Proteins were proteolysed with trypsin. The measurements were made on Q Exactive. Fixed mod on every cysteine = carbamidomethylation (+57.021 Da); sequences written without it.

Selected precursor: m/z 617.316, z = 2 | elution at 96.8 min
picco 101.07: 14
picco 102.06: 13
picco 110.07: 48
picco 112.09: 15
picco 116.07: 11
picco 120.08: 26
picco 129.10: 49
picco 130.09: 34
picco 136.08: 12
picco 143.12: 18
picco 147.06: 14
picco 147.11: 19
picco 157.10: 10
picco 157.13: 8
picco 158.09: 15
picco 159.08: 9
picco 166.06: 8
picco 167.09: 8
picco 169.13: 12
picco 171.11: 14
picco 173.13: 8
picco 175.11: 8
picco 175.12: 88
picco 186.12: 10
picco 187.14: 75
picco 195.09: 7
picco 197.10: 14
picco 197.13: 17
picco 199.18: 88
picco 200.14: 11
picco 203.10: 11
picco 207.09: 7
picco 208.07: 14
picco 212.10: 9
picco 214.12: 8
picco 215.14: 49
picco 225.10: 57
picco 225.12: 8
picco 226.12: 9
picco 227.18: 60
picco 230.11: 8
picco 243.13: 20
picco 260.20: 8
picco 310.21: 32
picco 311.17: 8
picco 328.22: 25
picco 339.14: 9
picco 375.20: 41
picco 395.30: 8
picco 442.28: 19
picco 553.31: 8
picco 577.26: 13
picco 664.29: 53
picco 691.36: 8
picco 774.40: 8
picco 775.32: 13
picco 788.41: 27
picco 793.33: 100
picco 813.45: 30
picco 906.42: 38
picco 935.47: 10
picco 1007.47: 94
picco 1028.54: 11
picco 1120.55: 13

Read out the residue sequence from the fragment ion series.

Precursor at m/z 617.316 and 2+, hence neutral mass 1232.617 Da.

Here is the y series, read from the C-terminus and starting from water plus a proton (19.018):
y1 175.12: +156.10 = R
y3 375.20: +200.08 = perhaps A + E (order unknown)
y5 577.26: +202.06 = perhaps A + M, or D + S (order unknown)
y6 664.29: +87.03 = S
y7 793.33: +129.04 = E
y8 906.42: +113.09 = L/I
y9 1007.47: +101.05 = T
y10 1120.55: +113.08 = L/I
Last y -> MH+ (whole peptide): 113.07 = L/I

b series read N-terminus first; origin at a proton (1.007):
b2 227.18: +226.17 = maybe L/I + L/I
b3 328.22: +101.04 = T

Together the steps give LLTLES[gap 202.06][gap 200.08]R, with each open stretch written as its mass. I and L are not distinguished.

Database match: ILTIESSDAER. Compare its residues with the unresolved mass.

202.06 = SD (calculated 202.059)
200.08 = AE (calculated 200.080)
Total: 1232.625 Da calculated, 1232.617 Da from the precursor.

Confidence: very strong
Assignments: 102.06: Imm-E | 112.09: Imm-R-NH3 | 158.09: y1-NH3 | 175.12: y1 | 187.14: int(LT-CO) | 197.13: int(LT-H2O) | 199.18: a2 | 215.14: int(LT) | 225.12: int(IE-H2O) | 227.18: b2 | 243.13: int(IE) | 310.21: b3-H2O | 328.22: b3 | 375.20: y3 | 577.26: y5 | 664.29: y6 | 775.32: y7-H2O | 793.33: y7 | 906.42: y8 | 1007.47: y9 | 1120.55: y10